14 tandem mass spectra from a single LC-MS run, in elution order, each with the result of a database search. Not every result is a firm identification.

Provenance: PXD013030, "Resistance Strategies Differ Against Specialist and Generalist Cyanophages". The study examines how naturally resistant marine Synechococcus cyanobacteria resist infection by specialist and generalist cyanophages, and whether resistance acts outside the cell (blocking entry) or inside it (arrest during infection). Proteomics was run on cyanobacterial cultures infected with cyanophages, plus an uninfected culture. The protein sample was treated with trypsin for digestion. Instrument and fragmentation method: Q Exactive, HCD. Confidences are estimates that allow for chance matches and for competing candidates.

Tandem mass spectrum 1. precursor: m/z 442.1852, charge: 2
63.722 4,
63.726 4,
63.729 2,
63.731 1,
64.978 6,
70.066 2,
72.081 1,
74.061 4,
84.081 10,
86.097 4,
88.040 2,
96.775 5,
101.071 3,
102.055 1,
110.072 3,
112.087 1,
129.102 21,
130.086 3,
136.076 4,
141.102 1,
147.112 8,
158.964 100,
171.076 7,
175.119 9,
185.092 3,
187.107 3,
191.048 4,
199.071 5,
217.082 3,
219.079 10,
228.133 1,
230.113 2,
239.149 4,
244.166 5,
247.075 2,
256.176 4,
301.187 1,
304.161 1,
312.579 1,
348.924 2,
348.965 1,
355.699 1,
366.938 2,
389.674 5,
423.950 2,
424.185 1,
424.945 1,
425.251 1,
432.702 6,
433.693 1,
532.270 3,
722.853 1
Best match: unassigned
Neutral mass: 882.356 Da

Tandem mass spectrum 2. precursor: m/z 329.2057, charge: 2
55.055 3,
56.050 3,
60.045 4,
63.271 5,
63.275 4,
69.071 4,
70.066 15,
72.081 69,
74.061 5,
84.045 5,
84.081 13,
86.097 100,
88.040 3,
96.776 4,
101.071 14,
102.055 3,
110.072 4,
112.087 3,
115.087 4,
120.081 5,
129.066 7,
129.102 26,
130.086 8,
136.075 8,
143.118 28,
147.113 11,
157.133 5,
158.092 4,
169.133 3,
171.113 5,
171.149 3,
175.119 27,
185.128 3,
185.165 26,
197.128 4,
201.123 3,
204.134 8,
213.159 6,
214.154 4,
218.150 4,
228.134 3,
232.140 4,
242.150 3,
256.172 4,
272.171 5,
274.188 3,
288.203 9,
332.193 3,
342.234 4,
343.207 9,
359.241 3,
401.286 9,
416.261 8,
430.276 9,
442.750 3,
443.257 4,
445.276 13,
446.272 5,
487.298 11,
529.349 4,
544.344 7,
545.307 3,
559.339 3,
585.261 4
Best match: unidentified
Neutral mass: 656.397 Da

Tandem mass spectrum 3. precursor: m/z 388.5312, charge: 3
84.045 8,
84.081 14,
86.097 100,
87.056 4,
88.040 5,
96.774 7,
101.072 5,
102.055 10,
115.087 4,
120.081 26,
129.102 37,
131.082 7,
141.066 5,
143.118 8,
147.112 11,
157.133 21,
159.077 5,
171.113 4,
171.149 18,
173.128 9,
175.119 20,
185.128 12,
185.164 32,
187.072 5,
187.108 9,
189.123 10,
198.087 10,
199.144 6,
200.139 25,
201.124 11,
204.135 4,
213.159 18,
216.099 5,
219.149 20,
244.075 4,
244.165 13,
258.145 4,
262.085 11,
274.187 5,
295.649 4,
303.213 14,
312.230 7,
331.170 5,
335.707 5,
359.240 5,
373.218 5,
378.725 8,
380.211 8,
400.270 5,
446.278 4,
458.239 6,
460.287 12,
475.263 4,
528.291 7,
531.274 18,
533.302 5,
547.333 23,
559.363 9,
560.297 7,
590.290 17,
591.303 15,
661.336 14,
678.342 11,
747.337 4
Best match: none found
Neutral mass: 1162.572 Da

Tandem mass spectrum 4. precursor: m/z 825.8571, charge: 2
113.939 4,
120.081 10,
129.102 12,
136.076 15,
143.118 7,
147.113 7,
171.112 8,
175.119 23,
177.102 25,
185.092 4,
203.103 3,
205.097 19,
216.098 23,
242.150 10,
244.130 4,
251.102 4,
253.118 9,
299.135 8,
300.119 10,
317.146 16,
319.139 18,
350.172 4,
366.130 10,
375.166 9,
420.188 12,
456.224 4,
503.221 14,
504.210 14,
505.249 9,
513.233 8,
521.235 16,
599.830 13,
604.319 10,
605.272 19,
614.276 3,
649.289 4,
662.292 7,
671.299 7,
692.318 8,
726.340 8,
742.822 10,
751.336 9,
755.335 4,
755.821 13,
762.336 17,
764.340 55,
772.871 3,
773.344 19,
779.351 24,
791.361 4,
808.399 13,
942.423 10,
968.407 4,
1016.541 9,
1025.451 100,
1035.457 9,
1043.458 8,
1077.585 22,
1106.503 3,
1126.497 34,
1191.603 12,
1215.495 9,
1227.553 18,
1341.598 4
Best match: no confident match
Neutral mass: 1649.700 Da

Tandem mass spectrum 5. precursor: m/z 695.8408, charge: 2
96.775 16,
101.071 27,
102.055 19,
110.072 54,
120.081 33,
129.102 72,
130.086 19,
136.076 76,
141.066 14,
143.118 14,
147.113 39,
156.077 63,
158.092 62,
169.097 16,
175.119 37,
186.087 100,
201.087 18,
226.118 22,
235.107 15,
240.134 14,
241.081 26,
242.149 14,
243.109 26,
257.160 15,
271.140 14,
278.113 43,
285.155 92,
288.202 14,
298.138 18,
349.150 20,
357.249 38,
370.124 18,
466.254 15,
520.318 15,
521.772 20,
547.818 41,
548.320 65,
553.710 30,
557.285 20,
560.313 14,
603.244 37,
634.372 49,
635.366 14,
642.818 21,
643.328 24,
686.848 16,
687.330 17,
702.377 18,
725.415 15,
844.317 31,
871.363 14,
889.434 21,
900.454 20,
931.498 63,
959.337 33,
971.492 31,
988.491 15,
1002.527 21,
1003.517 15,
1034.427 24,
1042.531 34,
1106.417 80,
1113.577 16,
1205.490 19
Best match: unassigned
Neutral mass: 1389.667 Da

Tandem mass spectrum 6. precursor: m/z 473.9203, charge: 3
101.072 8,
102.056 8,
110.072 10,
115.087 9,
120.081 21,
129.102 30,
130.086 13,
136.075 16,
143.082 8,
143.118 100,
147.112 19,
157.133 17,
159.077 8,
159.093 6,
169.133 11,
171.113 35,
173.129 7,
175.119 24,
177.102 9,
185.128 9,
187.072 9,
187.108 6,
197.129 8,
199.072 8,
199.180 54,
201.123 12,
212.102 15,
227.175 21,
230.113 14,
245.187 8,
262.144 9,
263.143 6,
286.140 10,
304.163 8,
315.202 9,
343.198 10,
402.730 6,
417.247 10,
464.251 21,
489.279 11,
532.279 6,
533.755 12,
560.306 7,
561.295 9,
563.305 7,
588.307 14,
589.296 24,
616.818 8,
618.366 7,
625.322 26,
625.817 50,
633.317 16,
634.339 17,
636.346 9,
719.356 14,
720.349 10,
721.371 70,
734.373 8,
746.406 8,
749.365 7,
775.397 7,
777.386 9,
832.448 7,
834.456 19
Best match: none found
Neutral mass: 1418.739 Da

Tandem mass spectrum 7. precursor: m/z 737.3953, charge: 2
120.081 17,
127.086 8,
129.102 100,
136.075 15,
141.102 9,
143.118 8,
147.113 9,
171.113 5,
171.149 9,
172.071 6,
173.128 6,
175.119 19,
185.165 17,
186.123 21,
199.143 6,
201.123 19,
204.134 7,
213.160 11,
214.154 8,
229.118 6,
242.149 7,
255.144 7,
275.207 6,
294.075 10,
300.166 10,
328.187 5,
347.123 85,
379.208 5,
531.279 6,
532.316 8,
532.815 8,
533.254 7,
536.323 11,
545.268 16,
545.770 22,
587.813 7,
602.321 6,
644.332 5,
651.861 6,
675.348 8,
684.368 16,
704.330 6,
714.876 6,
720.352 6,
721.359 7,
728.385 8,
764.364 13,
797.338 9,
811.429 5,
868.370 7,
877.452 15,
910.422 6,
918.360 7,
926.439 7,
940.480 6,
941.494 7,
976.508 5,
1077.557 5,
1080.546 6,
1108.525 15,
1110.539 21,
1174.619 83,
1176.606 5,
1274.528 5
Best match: unknown
Neutral mass: 1472.776 Da

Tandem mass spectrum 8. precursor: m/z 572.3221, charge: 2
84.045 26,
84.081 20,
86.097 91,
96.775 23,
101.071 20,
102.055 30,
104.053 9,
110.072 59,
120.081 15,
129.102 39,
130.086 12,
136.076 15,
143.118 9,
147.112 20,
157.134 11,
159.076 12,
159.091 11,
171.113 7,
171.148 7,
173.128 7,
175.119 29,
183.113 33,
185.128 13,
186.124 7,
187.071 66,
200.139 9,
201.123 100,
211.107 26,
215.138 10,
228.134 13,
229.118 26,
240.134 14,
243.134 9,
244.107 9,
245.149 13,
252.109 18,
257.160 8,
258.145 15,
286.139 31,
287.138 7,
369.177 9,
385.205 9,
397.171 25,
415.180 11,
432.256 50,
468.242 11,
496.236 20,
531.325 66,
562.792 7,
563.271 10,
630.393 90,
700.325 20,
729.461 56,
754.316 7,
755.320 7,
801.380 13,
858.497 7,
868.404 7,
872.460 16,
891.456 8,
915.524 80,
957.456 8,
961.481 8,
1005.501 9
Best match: unassigned
Neutral mass: 1142.630 Da

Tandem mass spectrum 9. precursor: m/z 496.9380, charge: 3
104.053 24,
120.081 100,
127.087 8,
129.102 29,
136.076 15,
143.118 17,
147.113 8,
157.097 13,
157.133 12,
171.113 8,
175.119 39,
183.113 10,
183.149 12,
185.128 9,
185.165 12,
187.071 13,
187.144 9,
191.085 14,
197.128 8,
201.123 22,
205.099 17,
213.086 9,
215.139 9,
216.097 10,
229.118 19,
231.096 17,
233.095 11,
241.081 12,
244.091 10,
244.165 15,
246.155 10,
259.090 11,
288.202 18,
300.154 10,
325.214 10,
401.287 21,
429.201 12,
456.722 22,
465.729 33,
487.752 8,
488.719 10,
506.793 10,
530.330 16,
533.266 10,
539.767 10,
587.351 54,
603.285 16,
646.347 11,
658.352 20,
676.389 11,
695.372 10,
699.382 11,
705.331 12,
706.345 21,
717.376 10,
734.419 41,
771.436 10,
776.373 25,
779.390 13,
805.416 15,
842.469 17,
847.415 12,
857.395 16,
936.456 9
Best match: VGMVFQKPNPFPK
Probability: 50%
Next best: none in contention
Neutral mass: 1487.792 Da
Assigned peaks:
| m/z | ion |
|---|---|
| 147.113 | y1 |
| 244.165 | y2 |
| 699.382 | y6 |
| 695.372 | y12^2+ |
| 157.097 | b2 |
| 658.352 | y11-NH3^2+ |
| 129.102 | a2 |
| 104.053 | Imm-M |
| 120.081 | Imm-F |

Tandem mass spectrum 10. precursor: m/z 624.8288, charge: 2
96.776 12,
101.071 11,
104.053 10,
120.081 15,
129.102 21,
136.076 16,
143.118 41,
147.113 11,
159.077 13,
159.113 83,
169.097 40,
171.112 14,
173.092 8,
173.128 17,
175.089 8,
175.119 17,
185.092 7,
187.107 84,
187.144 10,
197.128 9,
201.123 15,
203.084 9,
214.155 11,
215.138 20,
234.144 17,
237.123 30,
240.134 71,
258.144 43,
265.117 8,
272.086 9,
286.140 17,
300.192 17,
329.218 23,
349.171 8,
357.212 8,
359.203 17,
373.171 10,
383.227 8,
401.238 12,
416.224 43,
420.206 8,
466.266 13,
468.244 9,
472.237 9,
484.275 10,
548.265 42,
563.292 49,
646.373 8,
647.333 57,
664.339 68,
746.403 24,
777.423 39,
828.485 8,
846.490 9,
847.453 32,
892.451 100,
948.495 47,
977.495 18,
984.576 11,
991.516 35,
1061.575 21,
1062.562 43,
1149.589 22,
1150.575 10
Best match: not identified
Neutral mass: 1247.643 Da

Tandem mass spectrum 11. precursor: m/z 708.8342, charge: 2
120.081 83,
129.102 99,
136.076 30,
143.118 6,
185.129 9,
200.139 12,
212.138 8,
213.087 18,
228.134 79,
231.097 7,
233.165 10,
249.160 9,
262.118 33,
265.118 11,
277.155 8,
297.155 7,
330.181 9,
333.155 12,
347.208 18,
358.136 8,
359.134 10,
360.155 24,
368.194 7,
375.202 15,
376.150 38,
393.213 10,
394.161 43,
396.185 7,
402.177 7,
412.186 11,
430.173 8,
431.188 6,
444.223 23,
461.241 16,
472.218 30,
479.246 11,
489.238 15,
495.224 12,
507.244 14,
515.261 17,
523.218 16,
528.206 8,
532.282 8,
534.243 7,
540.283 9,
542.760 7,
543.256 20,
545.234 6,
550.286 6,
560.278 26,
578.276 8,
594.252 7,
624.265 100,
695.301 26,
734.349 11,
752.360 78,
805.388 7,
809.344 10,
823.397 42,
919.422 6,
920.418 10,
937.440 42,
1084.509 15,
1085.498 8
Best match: no peptide assigned
Neutral mass: 1415.654 Da

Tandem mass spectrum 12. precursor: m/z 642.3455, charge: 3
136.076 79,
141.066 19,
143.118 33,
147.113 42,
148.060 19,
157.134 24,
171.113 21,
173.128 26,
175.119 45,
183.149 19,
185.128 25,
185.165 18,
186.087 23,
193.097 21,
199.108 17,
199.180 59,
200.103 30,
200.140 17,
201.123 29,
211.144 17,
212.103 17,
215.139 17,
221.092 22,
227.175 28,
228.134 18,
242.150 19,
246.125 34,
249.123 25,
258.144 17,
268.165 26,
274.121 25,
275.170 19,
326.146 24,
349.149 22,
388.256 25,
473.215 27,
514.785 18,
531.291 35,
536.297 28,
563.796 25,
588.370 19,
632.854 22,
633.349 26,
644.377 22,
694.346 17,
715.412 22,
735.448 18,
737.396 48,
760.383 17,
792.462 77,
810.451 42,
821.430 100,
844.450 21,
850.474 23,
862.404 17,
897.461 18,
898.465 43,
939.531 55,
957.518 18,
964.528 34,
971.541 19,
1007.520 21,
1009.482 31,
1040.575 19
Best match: unassigned
Neutral mass: 1924.015 Da

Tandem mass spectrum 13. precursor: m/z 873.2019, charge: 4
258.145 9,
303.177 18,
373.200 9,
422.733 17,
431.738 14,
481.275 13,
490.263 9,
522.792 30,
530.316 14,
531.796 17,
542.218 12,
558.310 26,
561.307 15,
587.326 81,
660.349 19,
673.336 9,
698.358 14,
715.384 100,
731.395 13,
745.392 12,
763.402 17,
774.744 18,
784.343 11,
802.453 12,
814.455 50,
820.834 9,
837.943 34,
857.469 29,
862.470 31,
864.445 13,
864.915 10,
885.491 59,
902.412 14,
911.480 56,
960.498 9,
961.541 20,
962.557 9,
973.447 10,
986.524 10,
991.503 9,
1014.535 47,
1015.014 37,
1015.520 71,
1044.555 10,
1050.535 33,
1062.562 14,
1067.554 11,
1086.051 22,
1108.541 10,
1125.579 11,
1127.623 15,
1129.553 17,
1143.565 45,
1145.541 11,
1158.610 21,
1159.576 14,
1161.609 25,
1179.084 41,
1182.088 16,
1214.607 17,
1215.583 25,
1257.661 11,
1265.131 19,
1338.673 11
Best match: M[Oxidation]KSVVTTVVTAADAAGRFPSQNDLEAVQGNIQR
Probability: 99%
Next best: none in contention
Neutral mass: 3488.778 Da
Assigned peaks:
| m/z | ion |
|---|---|
| 303.177 | y2 |
| 587.326 | y5 |
| 715.384 | y6 |
| 814.455 | y7 |
| 885.491 | y8 |
| 1014.535 | y9 |
| 1127.623 | y10 |
| 1015.014 | y18^2+ |
| 1050.535 | y19^2+ |
| 1086.051 | y20^2+ |
| 1143.565 | y21^2+ |
| 1179.084 | y22^2+ |
| 1214.607 | y23^2+ |
| 1265.131 | y24^2+ |
| 561.307 | b5 |
| 763.402 | b7 |
| 862.470 | b8 |
| 431.738 | b8^2+ |
| 961.541 | b9 |
| 481.275 | b9^2+ |
| 531.796 | b10^2+ |
| 660.349 | b13^2+ |
| 837.943 | b17^2+ |
| 911.480 | b18^2+ |
| 1067.554 | b21^2+ |
| 1182.088 | b23^2+ |
| 1338.673 | b26^2+ |
| 698.358 | y6-NH3 |
| 745.392 | b7-H2O |
| 373.200 | b7-H2O^2+ |
| 422.733 | b8-H2O^2+ |
| 522.792 | b10-H2O^2+ |
| 558.310 | b11-H2O^2+ |
| 542.218 | PSQND internal |
| 1015.520 | y18^2+ M+1 |

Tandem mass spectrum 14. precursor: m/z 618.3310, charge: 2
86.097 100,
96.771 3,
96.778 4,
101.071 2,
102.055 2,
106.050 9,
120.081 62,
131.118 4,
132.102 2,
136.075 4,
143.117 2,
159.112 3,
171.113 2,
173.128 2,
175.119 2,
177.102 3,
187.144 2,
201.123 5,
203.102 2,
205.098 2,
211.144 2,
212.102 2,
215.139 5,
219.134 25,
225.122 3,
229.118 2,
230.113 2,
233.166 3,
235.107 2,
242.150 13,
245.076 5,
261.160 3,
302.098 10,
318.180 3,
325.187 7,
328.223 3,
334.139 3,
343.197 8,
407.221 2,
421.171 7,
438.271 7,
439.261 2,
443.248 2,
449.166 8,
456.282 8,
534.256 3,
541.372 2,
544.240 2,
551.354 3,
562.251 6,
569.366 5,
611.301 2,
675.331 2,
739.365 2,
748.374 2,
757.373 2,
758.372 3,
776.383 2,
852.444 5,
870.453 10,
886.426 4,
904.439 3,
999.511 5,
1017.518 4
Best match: LQTLIDEGFLS
Probability: 95%
Next best: none in contention
Neutral mass: 1234.647 Da
Assigned peaks:
| m/z | ion |
|---|---|
| 106.050 | y1 |
| 219.134 | y2 |
| 242.150 | b2 |
| 343.197 | b3 |
| 456.282 | b4 |
| 569.366 | b5 |
| 870.453 | b8 |
| 1017.518 | b9 |
| 201.123 | y2-H2O |
| 534.256 | y5-H2O |
| 225.122 | b2-NH3 |
| 325.187 | b3-H2O |
| 438.271 | b4-H2O |
| 439.261 | b4-NH3 |
| 551.354 | b5-H2O |
| 852.444 | b8-H2O |
| 999.511 | b9-H2O |
| 541.372 | a5 |
| 177.102 | GF-CO internal |
| 187.144 | TL-CO internal |
| 205.098 | GF internal |
| 212.102 | QT-H2O internal |
| 215.139 | TL internal |
| 229.118 | ID internal |
| 230.113 | QT internal |
| 233.166 | FL-CO internal |
| 245.076 | DE internal |
| 261.160 | FL internal |
| 302.098 | DEG internal |
| 318.180 | GFL internal |
| 328.223 | TLI internal |
| 334.139 | EGF internal |
| 443.248 | TLID internal |
| 449.166 | DEGF internal |
| 86.097 | Imm-L/I |
| 101.071 | Imm-Q |
| 102.055 | Imm-E |
| 120.081 | Imm-F |